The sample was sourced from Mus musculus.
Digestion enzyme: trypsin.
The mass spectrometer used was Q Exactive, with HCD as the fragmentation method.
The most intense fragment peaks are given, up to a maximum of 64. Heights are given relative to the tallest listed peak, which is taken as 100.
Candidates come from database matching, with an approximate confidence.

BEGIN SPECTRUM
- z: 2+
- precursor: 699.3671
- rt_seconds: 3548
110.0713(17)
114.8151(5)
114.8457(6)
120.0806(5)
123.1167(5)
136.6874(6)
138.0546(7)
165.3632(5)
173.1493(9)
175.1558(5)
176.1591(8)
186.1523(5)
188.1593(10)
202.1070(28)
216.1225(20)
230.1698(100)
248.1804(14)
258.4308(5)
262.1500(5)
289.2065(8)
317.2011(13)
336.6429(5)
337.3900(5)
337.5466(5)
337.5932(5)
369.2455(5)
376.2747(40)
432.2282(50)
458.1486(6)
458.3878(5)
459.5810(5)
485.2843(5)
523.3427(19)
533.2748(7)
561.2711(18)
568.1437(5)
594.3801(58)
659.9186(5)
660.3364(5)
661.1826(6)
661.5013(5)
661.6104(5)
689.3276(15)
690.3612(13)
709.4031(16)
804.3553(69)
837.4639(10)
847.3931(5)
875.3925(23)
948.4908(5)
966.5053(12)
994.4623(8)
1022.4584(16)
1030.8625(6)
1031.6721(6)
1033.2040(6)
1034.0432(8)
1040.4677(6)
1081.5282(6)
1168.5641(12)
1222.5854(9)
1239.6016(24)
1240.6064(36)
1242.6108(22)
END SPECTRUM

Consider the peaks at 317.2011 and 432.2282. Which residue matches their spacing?
For a gap of 115.0271, the match is aspartate (D), with residue mass 115.0269.

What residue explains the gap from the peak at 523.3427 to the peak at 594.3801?
Delta = 71.0374; match: alanine (A) (residue mass 71.0371).

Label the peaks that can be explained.
imm. F	120.0806
tag ion	230.1698
a1	289.2065
b1	317.2011
y1	376.2747
b2	432.2282
y2	523.3427
a3	533.2748
b3	561.2711
y3	594.3801
b4	689.3276
precursor-H2O²⁺	690.3612
y4	709.4031
b5	804.3553
y5	837.4639
a6	847.3931
b6	875.3925
y6-H2O	948.4908
y6	966.5053
a7	994.4623
b7	1022.4584
y7	1081.5282

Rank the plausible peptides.
[TMT6plex]-SDEQDAFK[TMT6plex] (99%)